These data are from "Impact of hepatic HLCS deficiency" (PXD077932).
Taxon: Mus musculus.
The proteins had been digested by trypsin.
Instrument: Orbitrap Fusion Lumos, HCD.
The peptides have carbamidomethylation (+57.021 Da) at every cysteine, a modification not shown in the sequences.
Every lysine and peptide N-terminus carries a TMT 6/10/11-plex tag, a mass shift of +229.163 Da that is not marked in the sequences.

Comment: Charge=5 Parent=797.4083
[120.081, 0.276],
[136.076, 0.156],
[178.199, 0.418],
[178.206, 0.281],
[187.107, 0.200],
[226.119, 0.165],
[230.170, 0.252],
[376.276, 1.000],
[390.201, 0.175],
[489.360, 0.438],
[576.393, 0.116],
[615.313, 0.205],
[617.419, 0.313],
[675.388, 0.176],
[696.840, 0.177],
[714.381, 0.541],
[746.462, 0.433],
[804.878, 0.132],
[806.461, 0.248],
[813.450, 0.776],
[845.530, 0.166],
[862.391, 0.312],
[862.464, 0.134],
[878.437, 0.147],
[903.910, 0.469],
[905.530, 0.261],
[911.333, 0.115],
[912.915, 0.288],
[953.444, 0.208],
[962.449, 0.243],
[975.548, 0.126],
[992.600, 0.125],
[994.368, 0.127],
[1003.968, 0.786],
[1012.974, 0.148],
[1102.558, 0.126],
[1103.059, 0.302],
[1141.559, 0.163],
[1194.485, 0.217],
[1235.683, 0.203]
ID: CPAGVVPACHNSEDTVTISGPQAAVNEFVEQLK
P(correct): 99%
Monoisotopic mass: 3981.9970 Da; Mass error: +2.0 ppm; Intensity explained: 70%; Bond coverage: 17 of 32; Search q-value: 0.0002; Species: Mus musculus; Measured neutral mass: 3982.005 Da; Order not shown by the fragments: P2-G4, P7-N11, S12-E13, I18-V25, N26-E27
Assigned peaks: 376.28 y1 | 1003.97 b17-H2O 2+ | 813.45 b6 | 714.38 b5 | 903.91 b15-H2O 2+ | 489.36 y2 | 746.46 y4 | 617.42 y3 | 862.39 b14 2+ | 912.92 b15 2+ | 120.08 immonium F | 230.17 whole tag | 962.45 b16 2+ | 953.44 b16-H2O 2+ | 615.31 b4 | 1235.68 y8 | 696.84 b11 2+ | 390.20 b1 | 845.53 y5 | 226.12 int(PQ) | 1012.97 b17 2+ | 804.88 b13 2+ | 992.60 y6